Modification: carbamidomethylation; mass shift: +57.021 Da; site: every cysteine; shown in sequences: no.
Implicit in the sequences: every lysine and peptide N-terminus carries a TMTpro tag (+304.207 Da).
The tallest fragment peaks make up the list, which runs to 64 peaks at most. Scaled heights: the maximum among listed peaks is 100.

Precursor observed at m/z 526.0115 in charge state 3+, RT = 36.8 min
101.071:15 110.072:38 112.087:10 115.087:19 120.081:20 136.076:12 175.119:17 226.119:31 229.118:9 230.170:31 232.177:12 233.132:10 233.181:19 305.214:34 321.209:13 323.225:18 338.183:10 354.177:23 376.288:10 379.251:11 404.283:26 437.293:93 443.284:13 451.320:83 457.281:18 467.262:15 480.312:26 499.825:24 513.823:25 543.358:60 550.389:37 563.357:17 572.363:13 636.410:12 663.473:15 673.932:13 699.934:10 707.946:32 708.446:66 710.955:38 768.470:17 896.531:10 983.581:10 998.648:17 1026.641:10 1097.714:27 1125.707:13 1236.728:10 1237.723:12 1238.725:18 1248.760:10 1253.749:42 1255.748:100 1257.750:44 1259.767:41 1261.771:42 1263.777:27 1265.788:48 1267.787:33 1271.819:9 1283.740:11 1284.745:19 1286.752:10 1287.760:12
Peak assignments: [(101.071, "immonium Q"), (112.087, "immonium R-NH3"), (305.214, "cleaved tag"), (354.177, "int(PQQ)"), (376.288, "a1"), (404.283, "b1"), (451.320, "y1"), (457.281, "b5^2"), (467.262, "int(PQQL)"), (513.823, "b6^2"), (543.358, "b2-NH3"), (550.389, "y2"), (563.357, "b7^2"), (663.473, "y3"), (768.470, "b4-NH3"), (896.531, "b5-NH3"), (998.648, "a6"), (1026.641, "b6"), (1097.714, "a7"), (1125.707, "b7")]
Sequences that fit:
#1 VRPQQLVK [fairly high, 95%]
Mods: only the fixed ones; Chemical formula: C59[13C]14H128N16[15N]4O17; Error: +0.6 ppm; Explained intensity: 30%; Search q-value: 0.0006; Precursor neutral mass: 1575.013 Da; Order not shown by the fragments: R2-Q5

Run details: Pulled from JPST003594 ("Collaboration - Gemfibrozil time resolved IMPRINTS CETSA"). This one is from Homo sapiens. Experimental condition: strain: PC3; fraction: 18. Proteins were cut into peptides with trypsin. The instrument in this experiment was Q Exactive; ions were fragmented by HCD.